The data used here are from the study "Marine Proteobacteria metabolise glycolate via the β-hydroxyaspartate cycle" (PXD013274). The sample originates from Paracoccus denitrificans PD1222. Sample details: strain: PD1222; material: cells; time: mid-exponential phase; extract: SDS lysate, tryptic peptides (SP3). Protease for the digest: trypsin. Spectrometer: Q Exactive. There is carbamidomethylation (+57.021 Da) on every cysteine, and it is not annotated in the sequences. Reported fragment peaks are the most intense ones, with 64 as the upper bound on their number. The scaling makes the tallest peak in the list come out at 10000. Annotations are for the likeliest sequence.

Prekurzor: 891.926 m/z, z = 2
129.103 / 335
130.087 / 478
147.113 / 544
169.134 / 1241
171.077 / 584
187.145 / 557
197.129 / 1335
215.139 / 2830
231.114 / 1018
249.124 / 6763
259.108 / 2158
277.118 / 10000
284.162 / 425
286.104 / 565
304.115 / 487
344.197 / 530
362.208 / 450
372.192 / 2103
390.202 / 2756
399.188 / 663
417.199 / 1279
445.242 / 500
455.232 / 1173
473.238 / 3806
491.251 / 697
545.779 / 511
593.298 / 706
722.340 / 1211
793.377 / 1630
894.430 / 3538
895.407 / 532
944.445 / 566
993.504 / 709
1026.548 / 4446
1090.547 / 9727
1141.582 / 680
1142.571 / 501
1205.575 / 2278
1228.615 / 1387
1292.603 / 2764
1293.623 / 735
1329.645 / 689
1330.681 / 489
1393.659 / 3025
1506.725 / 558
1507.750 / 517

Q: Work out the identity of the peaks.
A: 147.113: y1 +K | 593.298: y5 | 722.340: y6 +E | 793.377: y7 +A | 894.430: y8 +T | 1090.547: y10 +PV | 545.779: y10²⁺ | 1205.575: y11 +D | 1292.603: y12 +S | 1393.659: y13 +T | 1506.725: y14 +L | 277.118: b2 +EF | 390.202: b3 +L | 491.251: b4 +T | 129.103: y1-H2O | 130.087: y1-NH3 | 1026.548: y10-CH4SO | 1141.582: y11-CH4SO | 1228.615: y12-CH4SO | 259.108: b2-H2O | 372.192: b3-H2O | 473.238: b4-H2O | 249.124: a2 | 362.208: a3 | 169.134: PV-CO internal | 187.145: LT-CO internal | 197.129: PV internal | 215.139: LT internal | 286.104: TSD-H2O internal | 304.115: TSD internal | 399.188: SDPV internal | 417.199: LTSD internal

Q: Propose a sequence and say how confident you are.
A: EFLTSDPVTAEM[+15.9949]EAVK (0.99)

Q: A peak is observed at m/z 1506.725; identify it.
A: The ion y14 accounts for m/z 1506.725: the last 14 residues (LTSDPVTAEMEAVK), charge 1+.